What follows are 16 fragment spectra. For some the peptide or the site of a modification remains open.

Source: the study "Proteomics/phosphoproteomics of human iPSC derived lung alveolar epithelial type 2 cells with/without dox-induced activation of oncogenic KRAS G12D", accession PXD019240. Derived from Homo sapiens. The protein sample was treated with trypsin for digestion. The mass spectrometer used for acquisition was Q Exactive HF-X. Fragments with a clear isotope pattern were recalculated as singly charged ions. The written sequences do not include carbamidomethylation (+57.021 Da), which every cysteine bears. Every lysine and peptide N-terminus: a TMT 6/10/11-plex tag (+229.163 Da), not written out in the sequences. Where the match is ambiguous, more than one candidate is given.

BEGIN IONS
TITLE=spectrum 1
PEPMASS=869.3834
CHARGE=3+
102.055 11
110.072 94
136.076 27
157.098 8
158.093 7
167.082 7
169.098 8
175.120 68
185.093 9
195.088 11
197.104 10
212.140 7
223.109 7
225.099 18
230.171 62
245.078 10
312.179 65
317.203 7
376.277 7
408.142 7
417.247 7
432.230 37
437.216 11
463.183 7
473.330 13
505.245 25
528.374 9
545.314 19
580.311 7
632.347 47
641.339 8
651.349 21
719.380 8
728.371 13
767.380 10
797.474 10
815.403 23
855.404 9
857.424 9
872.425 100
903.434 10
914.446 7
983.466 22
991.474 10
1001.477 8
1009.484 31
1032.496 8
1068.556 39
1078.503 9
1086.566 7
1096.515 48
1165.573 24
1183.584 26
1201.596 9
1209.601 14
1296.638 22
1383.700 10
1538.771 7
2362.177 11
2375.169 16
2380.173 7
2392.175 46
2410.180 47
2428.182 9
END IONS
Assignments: {"imm. E": 102.055, "imm. H": 110.072, "y1-NH3": 158.093, "y1": 175.120, "internal HG": 195.088, "internal SH-CO": 197.104, "internal SH": 225.099, "tag ion": 230.171, "y2": 312.179, "b1": 317.203, "b2": 432.230, "y9++": 505.245, "b3": 545.314, "b4": 632.347, "y5": 641.339, "b5": 719.380, "y6": 728.371, "y7": 815.403, "y8-NH3": 855.404, "y8": 872.425, "y9-H2O": 991.474, "y9": 1009.484, "y10-H2O": 1078.503, "y10": 1096.515, "y11": 1209.601, "y12": 1296.638}
Ranked matches:
* SDLSSS(ph)S(ph)GSLSLSHGSSSLEHR [possible]
* SDLSSS(ph)SGS(ph)LSLSHGSSSLEHR [unlikely]
* SDLSSSS(ph)GS(ph)LSLSHGSSSLEHR [unlikely]
Source protein: Rho guanine nucleotide exchange factor 10 (ARHGEF10, O15013)

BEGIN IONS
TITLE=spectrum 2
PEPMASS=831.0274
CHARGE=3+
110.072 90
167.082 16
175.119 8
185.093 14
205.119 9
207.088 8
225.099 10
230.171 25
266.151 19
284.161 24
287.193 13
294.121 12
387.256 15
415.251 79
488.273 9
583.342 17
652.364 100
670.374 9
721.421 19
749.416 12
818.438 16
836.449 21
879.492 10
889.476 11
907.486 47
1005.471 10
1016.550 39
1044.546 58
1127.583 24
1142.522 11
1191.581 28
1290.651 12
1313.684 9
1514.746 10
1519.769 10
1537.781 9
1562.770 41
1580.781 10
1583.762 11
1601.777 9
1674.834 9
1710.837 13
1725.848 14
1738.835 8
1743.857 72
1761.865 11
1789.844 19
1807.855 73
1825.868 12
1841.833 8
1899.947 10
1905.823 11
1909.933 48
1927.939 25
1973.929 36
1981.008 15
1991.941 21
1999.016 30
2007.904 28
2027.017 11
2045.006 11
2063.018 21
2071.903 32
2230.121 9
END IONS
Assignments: {"imm. H": 110.072, "y2": 205.119, "tag ion": 230.171, "internal PSV-H2O": 266.151, "internal PSV": 284.161, "b1": 287.193, "a2": 387.256, "b2": 415.251, "y5": 488.273, "b4": 583.342, "b5-H2O": 652.364, "b5": 670.374, "b6-H2O": 749.416, "b7-H3PO4": 836.449, "b8-H3PO4": 907.486, "b8": 1005.471, "b9-H3PO4": 1044.546, "b9": 1142.522, "b10-H3PO4": 1191.581, "b11-H3PO4": 1290.651, "b13-H3PO4": 1514.746, "b14-H3PO4": 1601.777, "b15-H3PO4": 1738.835, "b16-H3PO4": 1905.823}
Ranked matches:
* GQPASPS(ph)AHM(ox)VSHSHS(ph)PSVVS [possible]
* GQPAS(ph)PSAHM(ox)VSHSHS(ph)PSVVS [unlikely]
* GQPASPS(ph)AHM(ox)VSHSHSPS(ph)VVS [unlikely]
Source protein: Transcription cofactor vestigial-like protein 4 (VGLL4, Q14135)

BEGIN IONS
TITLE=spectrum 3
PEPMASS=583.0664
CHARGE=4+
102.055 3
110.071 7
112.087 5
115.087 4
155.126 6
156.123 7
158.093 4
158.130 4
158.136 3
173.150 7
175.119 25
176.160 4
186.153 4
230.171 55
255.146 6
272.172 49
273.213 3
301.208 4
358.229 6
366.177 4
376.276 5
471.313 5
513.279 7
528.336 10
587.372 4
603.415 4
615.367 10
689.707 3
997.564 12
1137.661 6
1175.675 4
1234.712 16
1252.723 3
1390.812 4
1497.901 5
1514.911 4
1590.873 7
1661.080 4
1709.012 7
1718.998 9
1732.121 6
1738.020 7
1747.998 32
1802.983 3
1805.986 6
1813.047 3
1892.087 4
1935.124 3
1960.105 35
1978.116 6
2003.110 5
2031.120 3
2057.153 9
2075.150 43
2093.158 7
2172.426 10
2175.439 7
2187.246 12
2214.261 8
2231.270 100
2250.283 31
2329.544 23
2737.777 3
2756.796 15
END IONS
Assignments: {"imm. E": 102.055, "imm. R-NH3": 112.087, "y1-NH3": 158.093, "y1": 175.119, "tag ion": 230.171, "y2-NH3": 255.146, "y2": 272.172, "a1": 273.213, "b1": 301.208, "b2": 358.229, "b3": 471.313, "y5": 513.279, "b4": 528.336, "a5": 587.372, "b5": 615.367, "b8": 997.564, "y9-H3PO4": 1137.661, "y10-H3PO4": 1234.712, "y11-H3PO4": 1390.812, "b13-H3PO4": 1718.998, "b16-H3PO4": 1960.105, "b17-H3PO4": 2057.153}
Ranked matches:
* AGLGSPERPPKTS(ph)PGSPR [likely]
* AGLGSPERPPKT(ph)SPGSPR [unlikely]
Source protein: Coiled-coil domain-containing protein 86 (CCDC86, Q9H6F5)

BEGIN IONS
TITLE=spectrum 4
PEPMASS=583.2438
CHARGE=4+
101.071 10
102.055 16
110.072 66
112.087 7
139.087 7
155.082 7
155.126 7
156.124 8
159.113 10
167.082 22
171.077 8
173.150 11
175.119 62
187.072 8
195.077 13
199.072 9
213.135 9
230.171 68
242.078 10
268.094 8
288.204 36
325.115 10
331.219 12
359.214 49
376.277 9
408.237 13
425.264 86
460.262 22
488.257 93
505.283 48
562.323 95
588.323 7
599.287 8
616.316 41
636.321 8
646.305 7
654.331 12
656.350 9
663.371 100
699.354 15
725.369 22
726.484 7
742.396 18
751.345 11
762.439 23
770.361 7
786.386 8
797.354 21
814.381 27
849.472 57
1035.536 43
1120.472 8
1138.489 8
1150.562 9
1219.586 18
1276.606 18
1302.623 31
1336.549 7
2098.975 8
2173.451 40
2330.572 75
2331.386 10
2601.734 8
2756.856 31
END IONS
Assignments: {"imm. Q": 101.071, "imm. E": 102.055, "imm. H": 110.072, "imm. R-NH3": 112.087, "y1": 175.119, "internal GE": 187.072, "y3++": 213.135, "tag ion": 230.171, "y2": 288.204, "a1": 331.219, "b1": 359.214, "y3-NH3": 408.237, "y3": 425.264, "a2": 460.262, "b2": 488.257, "y4": 562.323, "a3": 588.323, "b3-NH3": 599.287, "b3": 616.316, "y5": 663.371, "b4-H2O": 699.354, "y6": 762.439, "b5-H2O": 814.381, "y7": 849.472, "y9": 1035.536, "y10": 1150.562, "y11-H3PO4": 1219.586}
Ranked matches:
* EEQTDT(ph)S(ph)DGESVTHHIR [possible]
* EEQT(ph)DTS(ph)DGESVTHHIR [possible]
Source protein: Guanine nucleotide-binding protein-like 1 (GNL1, P36915)

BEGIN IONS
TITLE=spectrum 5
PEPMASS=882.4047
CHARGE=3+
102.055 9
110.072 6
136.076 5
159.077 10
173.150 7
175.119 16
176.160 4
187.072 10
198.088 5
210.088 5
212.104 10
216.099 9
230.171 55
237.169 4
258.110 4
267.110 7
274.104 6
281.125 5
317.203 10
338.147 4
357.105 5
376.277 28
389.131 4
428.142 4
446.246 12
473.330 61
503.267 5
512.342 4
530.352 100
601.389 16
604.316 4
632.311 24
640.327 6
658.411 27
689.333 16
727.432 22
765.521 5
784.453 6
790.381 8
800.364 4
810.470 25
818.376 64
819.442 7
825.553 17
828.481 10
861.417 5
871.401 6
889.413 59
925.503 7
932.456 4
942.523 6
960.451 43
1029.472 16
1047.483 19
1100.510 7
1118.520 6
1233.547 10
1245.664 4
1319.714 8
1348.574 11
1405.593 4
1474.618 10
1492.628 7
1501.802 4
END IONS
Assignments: {"imm. E": 102.055, "internal AS": 159.077, "internal EG": 187.072, "internal NT-H2O": 198.088, "internal NT": 216.099, "tag ion": 230.171, "y2++": 237.169, "internal GEA": 258.110, "internal SAD": 274.104, "b1": 317.203, "y1": 376.277, "internal SADD": 389.131, "b2": 446.246, "y2": 473.330, "b3": 503.267, "y3-H2O": 512.342, "y3": 530.352, "y4": 601.389, "a4": 604.316, "b4": 632.311, "y5": 658.411, "b5": 689.333, "y6-H3PO4": 727.432, "a6": 790.381, "b6-H2O": 800.364, "b6": 818.376, "y7-H3PO4": 828.481, "a7": 861.417, "b7-H2O": 871.401, "b7": 889.413, "a8": 932.456, "y8-H3PO4": 942.523, "b8": 960.451, "b9-H2O": 1029.472, "b9": 1047.483, "b10-H2O": 1100.510, "b10": 1118.520, "b11": 1233.547, "b12": 1348.574, "b13": 1405.593, "b14-H2O": 1474.618, "b14": 1492.628}
Ranked matches:
* SEGEGEAASADDGSLNTS(ph)GAGPK [probable]
Matched intensity: 82%
Source protein: BRISC and BRCA1-A complex member 1 (BABAM1, Q9NWV8)

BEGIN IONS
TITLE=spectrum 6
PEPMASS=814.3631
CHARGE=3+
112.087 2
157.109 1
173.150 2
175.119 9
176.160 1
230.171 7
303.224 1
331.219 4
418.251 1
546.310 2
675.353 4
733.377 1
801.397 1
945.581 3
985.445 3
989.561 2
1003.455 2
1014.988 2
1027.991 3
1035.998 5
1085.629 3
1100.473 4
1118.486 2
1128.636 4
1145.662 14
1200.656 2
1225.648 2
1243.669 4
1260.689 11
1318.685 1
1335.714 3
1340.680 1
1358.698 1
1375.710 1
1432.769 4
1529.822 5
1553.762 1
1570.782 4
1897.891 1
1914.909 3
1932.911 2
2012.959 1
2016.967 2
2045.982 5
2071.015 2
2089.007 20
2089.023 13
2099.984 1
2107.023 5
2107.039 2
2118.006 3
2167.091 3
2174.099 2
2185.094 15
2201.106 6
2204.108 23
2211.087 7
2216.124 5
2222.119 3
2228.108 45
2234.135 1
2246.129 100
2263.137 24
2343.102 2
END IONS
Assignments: {"imm. R-NH3": 112.087, "y1-H2O": 157.109, "y1": 175.119, "tag ion": 230.171, "a1": 303.224, "b1": 331.219, "b2": 418.251, "b3": 546.310, "b4": 675.353, "b6-H3PO4": 801.397, "y5": 945.581, "y7-NH3": 1128.636, "y7": 1145.662, "y8-NH3": 1243.669, "y8": 1260.689, "y9-NH3": 1358.698, "y9": 1375.710}
Ranked matches:
* TSQEGS(ph)S(ph)DDAERKQER [probable]
Matched intensity: 17%
Source protein: Transcriptional regulator ATRX (ATRX, P46100)

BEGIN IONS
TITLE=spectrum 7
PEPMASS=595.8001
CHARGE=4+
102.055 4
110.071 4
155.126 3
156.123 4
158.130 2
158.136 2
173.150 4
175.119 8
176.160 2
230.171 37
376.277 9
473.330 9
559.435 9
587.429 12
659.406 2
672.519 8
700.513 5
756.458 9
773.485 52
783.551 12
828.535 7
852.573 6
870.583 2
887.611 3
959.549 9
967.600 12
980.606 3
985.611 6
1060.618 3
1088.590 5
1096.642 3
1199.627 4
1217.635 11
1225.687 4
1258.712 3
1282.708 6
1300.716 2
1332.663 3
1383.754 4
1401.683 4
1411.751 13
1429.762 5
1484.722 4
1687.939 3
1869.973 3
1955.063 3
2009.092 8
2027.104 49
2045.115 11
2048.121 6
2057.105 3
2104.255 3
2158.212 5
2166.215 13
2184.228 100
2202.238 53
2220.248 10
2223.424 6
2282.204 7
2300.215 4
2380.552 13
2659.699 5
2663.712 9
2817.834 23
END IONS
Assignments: {"imm. E": 102.055, "y1": 175.119, "tag ion": 230.171, "a1": 559.435, "b1": 587.429, "y4-NH3": 659.406, "a2": 672.519, "b2": 700.513, "y5-NH3": 756.458, "y5": 773.485, "b3-H3PO4": 783.551, "y7": 959.549, "y8": 1088.590, "y9-H2O": 1199.627, "y9": 1217.635, "y10": 1332.663, "y11-H3PO4": 1401.683}
Ranked matches:
* KLT(ph)S(ph)DEEGEPSGKR [confident]
Matched intensity: 29%
Source protein: RNA polymerase-associated protein LEO1 (LEO1, Q8WVC0)

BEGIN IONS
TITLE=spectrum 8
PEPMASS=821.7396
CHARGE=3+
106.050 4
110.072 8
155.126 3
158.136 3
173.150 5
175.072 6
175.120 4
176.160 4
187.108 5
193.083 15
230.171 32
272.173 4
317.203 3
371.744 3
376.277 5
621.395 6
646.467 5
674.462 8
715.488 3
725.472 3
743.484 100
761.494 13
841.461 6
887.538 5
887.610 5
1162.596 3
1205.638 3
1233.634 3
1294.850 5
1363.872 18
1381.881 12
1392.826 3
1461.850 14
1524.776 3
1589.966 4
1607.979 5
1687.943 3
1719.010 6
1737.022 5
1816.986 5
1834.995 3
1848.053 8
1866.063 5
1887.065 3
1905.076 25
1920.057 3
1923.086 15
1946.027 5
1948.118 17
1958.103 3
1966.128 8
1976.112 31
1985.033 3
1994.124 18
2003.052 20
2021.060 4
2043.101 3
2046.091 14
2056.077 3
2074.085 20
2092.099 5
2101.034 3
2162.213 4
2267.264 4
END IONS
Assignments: {"y1": 106.050, "y2-H2O": 175.072, "y2": 193.083, "tag ion": 230.171, "b1": 317.203, "a2": 646.467, "b2": 674.462, "b3-H3PO4": 743.484, "b3": 841.461, "b6-H3PO4": 1294.850, "b6": 1392.826, "b7-H3PO4": 1461.850, "y13-H3PO4": 1524.776, "b9-H3PO4": 1687.943, "b10-H3PO4": 1816.986, "b11-H3PO4": 1946.027, "b12-H3PO4": 2003.052, "b13-H3PO4": 2074.085, "b12": 2101.034}
Ranked matches:
* SKS(ph)PPKS(ph)PEEEGAVSS [likely]
* SKS(ph)PPKSPEEEGAVS(ph)S [unlikely]
* SKS(ph)PPKSPEEEGAVSS(ph) [unlikely]
Source protein: Serine/arginine-rich splicing factor 2 (SRSF2, Q01130)

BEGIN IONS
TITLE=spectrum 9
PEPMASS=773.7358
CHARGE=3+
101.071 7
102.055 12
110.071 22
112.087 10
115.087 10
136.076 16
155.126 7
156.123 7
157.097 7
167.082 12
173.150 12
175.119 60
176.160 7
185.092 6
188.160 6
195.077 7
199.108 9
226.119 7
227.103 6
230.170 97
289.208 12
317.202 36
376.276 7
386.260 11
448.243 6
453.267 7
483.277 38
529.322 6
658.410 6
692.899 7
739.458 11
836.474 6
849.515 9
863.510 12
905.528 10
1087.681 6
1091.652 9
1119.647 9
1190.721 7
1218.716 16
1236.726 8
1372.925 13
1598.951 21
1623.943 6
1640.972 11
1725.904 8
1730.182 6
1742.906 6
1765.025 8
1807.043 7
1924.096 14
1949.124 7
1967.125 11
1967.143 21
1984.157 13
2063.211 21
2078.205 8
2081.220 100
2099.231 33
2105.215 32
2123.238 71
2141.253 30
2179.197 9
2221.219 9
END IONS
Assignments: {"imm. R-NH3": 112.087, "y1": 175.119, "tag ion": 230.170, "a1": 289.208, "b1": 317.202, "a2": 386.260, "y8-H3PO4++": 453.267, "b3-H3PO4": 483.277, "y4": 529.322, "y6": 739.458, "b6-H3PO4": 849.515, "y8-H3PO4": 905.528, "b9-H3PO4": 1119.647, "b10-H3PO4": 1218.716, "y15-H3PO4": 1640.972}
Ranked matches:
* SPS(ph)PLRGNVVPS(ph)PLPTRR [probable]
Matched intensity: 33%
Source protein: Calcium-regulated heat-stable protein 1 (CARHSP1, Q9Y2V2)

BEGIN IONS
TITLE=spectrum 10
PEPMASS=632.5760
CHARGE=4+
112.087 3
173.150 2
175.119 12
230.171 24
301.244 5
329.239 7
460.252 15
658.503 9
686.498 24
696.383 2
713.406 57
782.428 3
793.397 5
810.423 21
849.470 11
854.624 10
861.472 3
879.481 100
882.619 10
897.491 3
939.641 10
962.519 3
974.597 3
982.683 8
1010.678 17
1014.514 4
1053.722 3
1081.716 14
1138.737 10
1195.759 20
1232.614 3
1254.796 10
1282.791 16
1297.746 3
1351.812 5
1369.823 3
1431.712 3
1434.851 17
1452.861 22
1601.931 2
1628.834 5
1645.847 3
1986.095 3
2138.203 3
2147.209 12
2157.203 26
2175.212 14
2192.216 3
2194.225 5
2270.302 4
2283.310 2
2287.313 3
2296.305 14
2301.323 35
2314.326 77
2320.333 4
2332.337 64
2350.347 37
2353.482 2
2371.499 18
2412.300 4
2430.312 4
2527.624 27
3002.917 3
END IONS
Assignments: {"imm. R-NH3": 112.087, "y1": 175.119, "tag ion": 230.171, "a1": 301.244, "b1": 329.239, "y4": 460.252, "a2": 658.503, "b2": 686.498, "y6-NH3": 696.383, "y6": 713.406, "y7-H3PO4": 782.428, "a4": 854.624, "y8-H3PO4": 879.481, "b4": 882.619, "b5": 939.641, "a6": 982.683, "b6": 1010.678, "a7": 1053.722, "b7": 1081.716, "b8": 1138.737, "b9": 1195.759, "a10": 1254.796, "b10": 1282.791, "b11-H2O": 1351.812, "b11": 1369.823, "b12-H3PO4": 1452.861}
Ranked matches:
* VKPVGAAGGSST(ph)PS(ph)PRPSTR [probable]
* VKPVGAAGGSS(ph)TPS(ph)PRPSTR [unlikely]
Matched intensity: 48%
Source protein: Killer cell lectin-like receptor subfamily G member 2 (KLRG2, A4D1S0)

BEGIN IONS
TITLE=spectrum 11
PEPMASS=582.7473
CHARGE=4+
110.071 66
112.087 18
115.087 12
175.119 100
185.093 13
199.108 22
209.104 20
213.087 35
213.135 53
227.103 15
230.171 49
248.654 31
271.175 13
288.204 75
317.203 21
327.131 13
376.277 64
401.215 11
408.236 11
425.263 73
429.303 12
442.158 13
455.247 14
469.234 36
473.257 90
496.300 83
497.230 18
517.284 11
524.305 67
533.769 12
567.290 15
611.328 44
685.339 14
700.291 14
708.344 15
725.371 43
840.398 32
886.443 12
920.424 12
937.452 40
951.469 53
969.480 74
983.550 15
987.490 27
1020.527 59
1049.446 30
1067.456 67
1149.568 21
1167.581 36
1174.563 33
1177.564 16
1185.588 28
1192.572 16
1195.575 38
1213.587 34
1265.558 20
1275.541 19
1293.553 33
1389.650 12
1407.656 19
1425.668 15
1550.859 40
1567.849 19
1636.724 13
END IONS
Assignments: {"imm. H": 110.071, "imm. R-NH3": 112.087, "y1": 175.119, "internal PD-CO": 185.093, "internal PE-CO": 199.108, "internal AH": 209.104, "internal PD": 213.087, "y3++": 213.135, "internal PE": 227.103, "tag ion": 230.171, "y4++": 248.654, "y2-NH3": 271.175, "y2": 288.204, "b1": 317.203, "internal PDN": 327.131, "y3-NH3": 408.236, "y3": 425.263, "internal PDND": 442.158, "y8++": 469.234, "b3-H3PO4": 473.257, "y4": 496.300, "y5": 611.328, "y6-NH3": 708.344, "y6": 725.371, "y7": 840.398, "b6-H3PO4": 886.443, "y8-NH3": 920.424, "y8": 937.452, "b7-H3PO4": 1067.456, "b9-H3PO4": 1293.553}
Ranked matches:
* SSS(ph)PCRT(ph)PEPDNDAHLR [likely]
* SS(ph)SPCRT(ph)PEPDNDAHLR [unlikely]
Source protein: Ubiquitin carboxyl-terminal hydrolase 20 (USP20, Q9Y2K6)

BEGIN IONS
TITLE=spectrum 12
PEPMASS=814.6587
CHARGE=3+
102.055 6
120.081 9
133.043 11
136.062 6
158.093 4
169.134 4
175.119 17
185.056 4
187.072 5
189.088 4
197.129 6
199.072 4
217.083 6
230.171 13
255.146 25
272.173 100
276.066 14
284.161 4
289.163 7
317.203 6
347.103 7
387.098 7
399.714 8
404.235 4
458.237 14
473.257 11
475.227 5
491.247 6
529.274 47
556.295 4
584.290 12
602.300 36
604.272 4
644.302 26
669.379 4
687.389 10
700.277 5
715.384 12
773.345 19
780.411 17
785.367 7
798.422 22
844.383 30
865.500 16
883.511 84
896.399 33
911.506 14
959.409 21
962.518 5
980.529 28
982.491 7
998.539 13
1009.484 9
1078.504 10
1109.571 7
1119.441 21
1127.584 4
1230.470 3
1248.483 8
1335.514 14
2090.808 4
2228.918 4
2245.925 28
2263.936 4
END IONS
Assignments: {"imm. E": 102.055, "imm. C(cam)": 133.043, "y1-NH3": 158.093, "y1": 175.119, "internal DA": 187.072, "internal SE-CO": 189.088, "internal SE-H2O": 199.072, "internal SE": 217.083, "tag ion": 230.171, "y2-NH3": 255.146, "y2": 272.173, "internal CD": 276.066, "b1": 317.203, "internal CDA": 347.103, "b2": 404.235, "y4": 458.237, "b3-H3PO4": 473.257, "y5": 529.274, "b4-H3PO4": 602.300, "y6": 644.302, "b4": 700.277, "b5-H3PO4": 715.384, "y7": 773.345, "y8": 844.383, "b6-H3PO4": 896.399, "y9": 959.409, "b7-H3PO4": 1009.484, "y10": 1119.441, "y11-H2O": 1230.470, "y11": 1248.483, "y12": 1335.514}
Ranked matches:
* SSS(ph)EIT(ph)LSECDAEDAGEPR [probable]
Matched intensity: 59%
Source protein: Signal-induced proliferation-associated 1-like protein 3 (SIPA1L3, O60292)

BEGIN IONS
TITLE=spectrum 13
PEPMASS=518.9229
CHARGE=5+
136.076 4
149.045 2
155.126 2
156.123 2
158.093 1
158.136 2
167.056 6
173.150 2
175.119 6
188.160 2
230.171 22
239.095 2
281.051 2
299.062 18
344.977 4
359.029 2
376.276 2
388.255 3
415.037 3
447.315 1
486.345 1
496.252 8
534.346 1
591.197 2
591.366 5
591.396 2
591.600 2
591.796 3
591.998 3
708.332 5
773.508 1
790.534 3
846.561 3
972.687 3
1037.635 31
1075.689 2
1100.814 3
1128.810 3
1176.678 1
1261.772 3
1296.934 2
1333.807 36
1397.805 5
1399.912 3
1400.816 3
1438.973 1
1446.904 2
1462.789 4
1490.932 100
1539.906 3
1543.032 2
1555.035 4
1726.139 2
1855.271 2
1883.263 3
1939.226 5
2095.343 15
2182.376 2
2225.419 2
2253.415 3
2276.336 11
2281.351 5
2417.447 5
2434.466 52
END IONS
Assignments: {"imm. Y": 136.076, "y1-NH3": 158.093, "y1": 175.119, "tag ion": 230.171, "y4": 496.252, "y6": 708.332, "a4": 1100.814, "b4": 1128.810, "b7": 1438.973, "y11": 1462.789, "a9": 1855.271, "b9": 1883.263, "b11": 2095.343, "b12": 2182.376, "a13": 2225.419, "b13": 2253.415}
Ranked matches:
* IKAKPVNSKPDSAYR [probable]
Matched intensity: 19%
Source protein: Fatty acid CoA ligase Acsl3 (ACSL3, O95573)

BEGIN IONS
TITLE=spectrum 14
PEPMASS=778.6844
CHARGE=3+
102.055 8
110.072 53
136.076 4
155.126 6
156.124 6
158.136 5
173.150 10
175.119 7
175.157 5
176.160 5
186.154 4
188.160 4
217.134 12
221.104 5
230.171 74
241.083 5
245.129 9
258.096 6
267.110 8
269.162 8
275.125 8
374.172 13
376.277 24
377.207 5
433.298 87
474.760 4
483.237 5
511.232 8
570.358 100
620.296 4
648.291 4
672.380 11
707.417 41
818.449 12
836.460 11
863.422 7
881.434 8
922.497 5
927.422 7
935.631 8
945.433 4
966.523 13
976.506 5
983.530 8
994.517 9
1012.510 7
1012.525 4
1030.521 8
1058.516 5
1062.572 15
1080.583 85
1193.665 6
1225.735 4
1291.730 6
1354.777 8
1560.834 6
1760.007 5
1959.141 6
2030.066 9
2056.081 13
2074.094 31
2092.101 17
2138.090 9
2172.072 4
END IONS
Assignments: {"imm. E": 102.055, "imm. H": 110.072, "internal PF-CO": 217.134, "tag ion": 230.171, "internal PF": 245.129, "internal EH": 267.110, "internal HH": 275.125, "internal PFE": 374.172, "y1": 376.277, "b1": 377.207, "y2": 433.298, "internal PFEH": 511.232, "y3": 570.358, "internal PFEHH": 648.291, "y4": 707.417, "y5-H2O": 818.449, "y5": 836.460, "y6": 983.530, "y7-H2O": 1062.572, "y7": 1080.583, "y8": 1193.665}
Ranked matches:
* M(ox)S(ph)TS(ph)QNSIPFEHHGK [unlikely]
* M(ox)S(ph)TSQNS(ph)IPFEHHGK [unlikely]
* M(ox)S(ph)T(ph)SQNSIPFEHHGK [unlikely]
* M(ox)STS(ph)QNS(ph)IPFEHHGK [unlikely]

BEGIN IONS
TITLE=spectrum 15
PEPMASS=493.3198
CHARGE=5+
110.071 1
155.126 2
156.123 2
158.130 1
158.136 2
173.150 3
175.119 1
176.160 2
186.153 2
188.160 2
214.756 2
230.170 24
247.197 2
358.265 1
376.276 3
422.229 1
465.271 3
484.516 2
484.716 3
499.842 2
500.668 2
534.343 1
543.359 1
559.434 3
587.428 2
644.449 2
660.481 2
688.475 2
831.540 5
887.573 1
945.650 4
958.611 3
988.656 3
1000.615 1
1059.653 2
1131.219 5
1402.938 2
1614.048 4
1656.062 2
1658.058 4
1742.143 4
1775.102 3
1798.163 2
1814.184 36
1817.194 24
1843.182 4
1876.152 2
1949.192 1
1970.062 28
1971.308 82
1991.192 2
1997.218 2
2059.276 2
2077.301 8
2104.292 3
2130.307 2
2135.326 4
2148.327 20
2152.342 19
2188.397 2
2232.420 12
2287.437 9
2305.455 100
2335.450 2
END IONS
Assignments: {"tag ion": 230.170, "y1-H2O": 358.265, "y1": 376.276, "a1": 559.434, "b1": 587.428, "a2": 660.481, "b2": 688.475, "y5": 988.656, "y7": 1402.938, "y11": 1775.102, "y12": 1876.152}
Ranked matches:
* KTPTSSGKPSAKK [probable]
Matched intensity: 10%
Source protein: DNA topoisomerase 2-beta (TOP2B, Q02880)

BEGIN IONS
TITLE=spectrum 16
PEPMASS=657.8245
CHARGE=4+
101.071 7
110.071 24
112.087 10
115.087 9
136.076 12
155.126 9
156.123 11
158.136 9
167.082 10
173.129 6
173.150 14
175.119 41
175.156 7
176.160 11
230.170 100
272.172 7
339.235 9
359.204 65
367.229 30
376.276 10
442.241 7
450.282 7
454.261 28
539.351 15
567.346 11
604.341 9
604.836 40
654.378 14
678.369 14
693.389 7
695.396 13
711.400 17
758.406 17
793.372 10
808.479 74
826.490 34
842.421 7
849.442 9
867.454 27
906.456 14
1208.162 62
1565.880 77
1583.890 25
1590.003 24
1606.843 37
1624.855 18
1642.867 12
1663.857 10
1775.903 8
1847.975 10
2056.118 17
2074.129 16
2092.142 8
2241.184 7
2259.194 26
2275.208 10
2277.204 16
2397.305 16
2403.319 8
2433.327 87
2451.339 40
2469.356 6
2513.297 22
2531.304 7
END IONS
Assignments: {"imm. H": 110.071, "imm. R-NH3": 112.087, "y1": 175.119, "tag ion": 230.170, "a1": 339.235, "y3": 359.204, "b1": 367.229, "y4-H3PO4": 442.241, "b2": 454.261, "a3": 539.351, "b3": 567.346, "b4": 654.378, "b5-H2O": 693.389, "y6-H3PO4": 695.396, "b5": 711.400, "internal PGMKD": 758.406, "y6": 793.372, "y7-H3PO4": 808.479, "b7-H3PO4": 867.454, "y7": 906.456, "y12-H3PO4": 1565.880, "b12-H3PO4": 1624.855, "y12": 1663.857}
Ranked matches:
* HSLSGSS(ph)PGMKDIPRT(ph)PSR [probable]
* HSLSGS(ph)SPGMKDIPRT(ph)PSR [unlikely]
Matched intensity: 48%
Source protein: Serine/arginine repetitive matrix protein 2 (SRRM2, Q9UQ35)